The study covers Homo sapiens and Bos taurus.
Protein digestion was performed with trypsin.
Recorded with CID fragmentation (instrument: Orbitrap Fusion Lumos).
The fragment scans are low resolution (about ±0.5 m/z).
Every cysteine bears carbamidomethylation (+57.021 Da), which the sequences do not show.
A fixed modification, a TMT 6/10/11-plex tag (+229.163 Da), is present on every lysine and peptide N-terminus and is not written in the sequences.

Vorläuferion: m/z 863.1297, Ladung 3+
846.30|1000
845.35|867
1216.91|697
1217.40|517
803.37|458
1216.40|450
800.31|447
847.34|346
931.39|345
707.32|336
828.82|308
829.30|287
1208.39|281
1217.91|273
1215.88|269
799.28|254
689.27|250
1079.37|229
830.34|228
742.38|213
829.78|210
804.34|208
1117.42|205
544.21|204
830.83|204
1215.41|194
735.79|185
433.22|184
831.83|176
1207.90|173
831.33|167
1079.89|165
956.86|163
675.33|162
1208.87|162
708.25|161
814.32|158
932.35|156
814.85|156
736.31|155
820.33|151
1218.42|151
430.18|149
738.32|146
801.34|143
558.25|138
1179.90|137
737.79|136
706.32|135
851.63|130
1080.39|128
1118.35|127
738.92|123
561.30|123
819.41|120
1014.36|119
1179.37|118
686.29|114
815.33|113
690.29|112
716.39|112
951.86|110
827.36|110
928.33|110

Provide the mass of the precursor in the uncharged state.
(m/z − 1.00728) × 3 = 2586.367 Da.

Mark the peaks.
mz,ion
433.22,y2 +GK
561.30,y3 +Q
675.33,y4 +N
803.37,y5 +Q
931.39,y7 +GA
1117.42,y9 +GE
737.79,y10²⁺ +K
430.18,b2 +AE
558.25,b4 +GA
686.29,b5 +Q
800.31,b6 +N
928.33,b7 +Q
735.79,b10²⁺ +GQK
828.82,b12²⁺ +GE
956.86,b15²⁺ +GAQ
544.21,y3-NH3
801.34,b6 iso1
804.34,y5 iso1
932.35,y7 iso1
1118.35,y9 iso1

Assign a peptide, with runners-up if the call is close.
AEGAQNQGQKGEGAQNQGK (99%)